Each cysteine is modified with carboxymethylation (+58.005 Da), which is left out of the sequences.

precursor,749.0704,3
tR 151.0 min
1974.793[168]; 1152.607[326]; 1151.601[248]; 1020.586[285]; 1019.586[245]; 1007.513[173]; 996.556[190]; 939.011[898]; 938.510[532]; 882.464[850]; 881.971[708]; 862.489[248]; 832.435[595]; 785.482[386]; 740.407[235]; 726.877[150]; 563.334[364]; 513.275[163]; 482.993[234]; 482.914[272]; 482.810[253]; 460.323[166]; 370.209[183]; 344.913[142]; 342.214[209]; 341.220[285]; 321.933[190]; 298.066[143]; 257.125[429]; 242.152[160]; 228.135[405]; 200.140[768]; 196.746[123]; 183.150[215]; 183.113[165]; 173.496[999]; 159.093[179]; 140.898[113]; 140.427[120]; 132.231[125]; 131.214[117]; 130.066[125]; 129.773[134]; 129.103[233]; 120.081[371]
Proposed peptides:
* AANILVGENLVCKIADFGLAR: 90%
Chemical formula: C99H165N27O30S
Error: -1.9 ppm
Intensity explained: 49%
Measured neutral mass: 2244.189 Da
Peak annotations:
1974.793[168] = n/a; 1152.607[326] = y10 iso1; 1151.601[248] = y10; 1020.586[285] = n/a; 1019.586[245] = n/a; 1007.513[173] = n/a; 996.556[190] = n/a; 939.011[898] = y17^2 iso1; 938.510[532] = y17^2; 882.464[850] = b9; 881.971[708] = y16^2; 862.489[248] = y8; 832.435[595] = y15^2; 785.482[386] = n/a; 740.407[235] = b14-NH3^2; 726.877[150] = n/a; 563.334[364] = y5; 513.275[163] = n/a; 482.993[234] = n/a; 482.914[272] = n/a; 482.810[253] = n/a; 460.323[166] = n/a; 370.209[183] = b4; 344.913[142] = n/a; 342.214[209] = y3-NH3; 341.220[285] = internal NIL; 321.933[190] = n/a; 298.066[143] = n/a; 257.125[429] = b3; 242.152[160] = internal GLA; 228.135[405] = n/a; 200.140[768] = n/a; 196.746[123] = n/a; 183.150[215] = n/a; 183.113[165] = n/a; 173.496[999] = n/a; 159.093[179] = n/a; 140.898[113] = n/a; 140.427[120] = n/a; 132.231[125] = n/a; 131.214[117] = n/a; 130.066[125] = n/a; 129.773[134] = n/a; 129.103[233] = n/a; 120.081[371] = immonium F

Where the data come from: organism=Homo sapiens. BioID proximity labelling in immortalized human podocytes with BirA-tagged RhoA, Rac1 and Cdc42 baits. Baits cover wild-type, nucleotide-free and constitutively active forms to map interactors of each nucleotide state. The sample: material: immortalized podocytes, streptavidin pulldown; treatment: BioID bait Rac1; genotype: wild type. Proteolysis: trypsin. MS instrument: Orbitrap Fusion.